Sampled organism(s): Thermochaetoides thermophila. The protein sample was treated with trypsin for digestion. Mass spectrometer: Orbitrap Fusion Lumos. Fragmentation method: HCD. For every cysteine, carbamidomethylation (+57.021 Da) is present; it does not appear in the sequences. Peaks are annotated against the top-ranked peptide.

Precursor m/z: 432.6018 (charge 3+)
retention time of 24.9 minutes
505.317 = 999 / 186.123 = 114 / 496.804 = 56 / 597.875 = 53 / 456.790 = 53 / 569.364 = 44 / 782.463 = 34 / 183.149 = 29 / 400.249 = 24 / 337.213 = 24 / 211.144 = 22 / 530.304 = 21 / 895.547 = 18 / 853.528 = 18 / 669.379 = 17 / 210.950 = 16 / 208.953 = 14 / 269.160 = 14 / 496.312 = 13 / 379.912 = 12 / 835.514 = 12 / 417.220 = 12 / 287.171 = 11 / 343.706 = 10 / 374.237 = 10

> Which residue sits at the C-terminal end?
Arginine (R).

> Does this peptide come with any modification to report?
No, nothing to report.

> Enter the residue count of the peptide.
Its length is 12 residues.

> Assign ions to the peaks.
417.220 y4, 530.304 y5, 343.706 y6++, 400.249 y7++, 456.790 y8++, 505.317 y9++, 337.213 y9+++, 569.364 y10++, 379.912 y10+++, 597.875 y11++, 287.171 b3, 669.379 y6-NH3, 782.463 y7-NH3, 895.547 y8-NH3, 496.804 y9-NH3++, 269.160 b3-H2O, 183.149 int PL-CO, 186.123 int GK, 211.144 int PL

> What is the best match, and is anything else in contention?
TGKPLIRIQGGR, high